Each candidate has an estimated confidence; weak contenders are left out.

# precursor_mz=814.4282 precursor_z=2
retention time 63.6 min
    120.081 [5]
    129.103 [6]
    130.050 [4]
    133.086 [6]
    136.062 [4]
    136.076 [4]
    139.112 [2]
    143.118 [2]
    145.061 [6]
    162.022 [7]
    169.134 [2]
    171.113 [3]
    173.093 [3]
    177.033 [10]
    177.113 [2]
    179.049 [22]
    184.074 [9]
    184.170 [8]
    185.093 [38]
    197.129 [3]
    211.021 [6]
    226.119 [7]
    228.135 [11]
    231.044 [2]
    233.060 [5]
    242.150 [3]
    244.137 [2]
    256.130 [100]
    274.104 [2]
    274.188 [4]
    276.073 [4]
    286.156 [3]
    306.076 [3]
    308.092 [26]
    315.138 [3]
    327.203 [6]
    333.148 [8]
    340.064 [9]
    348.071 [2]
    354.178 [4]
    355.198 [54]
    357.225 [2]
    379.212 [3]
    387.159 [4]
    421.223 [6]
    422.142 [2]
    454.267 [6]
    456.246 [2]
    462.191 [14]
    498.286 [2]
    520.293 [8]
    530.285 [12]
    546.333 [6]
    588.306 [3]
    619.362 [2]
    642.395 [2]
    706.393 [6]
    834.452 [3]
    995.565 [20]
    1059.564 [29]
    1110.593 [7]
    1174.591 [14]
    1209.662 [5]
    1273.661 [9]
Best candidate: [Acetyl]-AAAVVDPQQSVVM[Oxidation]RV
Match confidence: high, 99%
Also possible: none close
Formula: C69H118N20O23S
Monoisotopic mass: 1626.8399 Da
Precursor error: +1.2 ppm
Share of listed intensity explained: 63%
Bonds covered: 11 of 14
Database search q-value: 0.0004
Protein: Perilipin-2 (Plin2, P43883)
Species: Mus musculus
Assignments: 143.118 is int AV-CO | 171.113 is int AV | 185.093 is b2 | 226.119 is int PQ | 228.135 is a3 | 242.150 is int AAV | 256.130 is b3 | 274.188 is y2 | 327.203 is a4 | 354.178 is int PQQ | 355.198 is b4 | 357.225 is y3-CH4SO | 421.223 is y3 | 454.267 is b5 | 498.286 is y9-CH4SO++ | 520.293 is y4 | 530.285 is y9++ | 619.362 is y5 | 642.395 is y6-CH4SO | 706.393 is y6 | 834.452 is y7 | 995.565 is y9-CH4SO | 1059.564 is y9 | 1110.593 is y10-CH4SO | 1174.591 is y10 | 1209.662 is y11-CH4SO | 1273.661 is y11

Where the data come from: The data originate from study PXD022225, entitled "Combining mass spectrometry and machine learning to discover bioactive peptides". In terms of species, the sample is from Mus musculus. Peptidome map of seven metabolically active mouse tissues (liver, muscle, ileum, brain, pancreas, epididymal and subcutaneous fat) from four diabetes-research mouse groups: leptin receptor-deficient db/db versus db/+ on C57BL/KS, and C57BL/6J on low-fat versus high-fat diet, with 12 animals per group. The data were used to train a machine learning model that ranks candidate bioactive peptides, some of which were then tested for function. No protease was used to prepare these peptides. Fragmentation = HCD.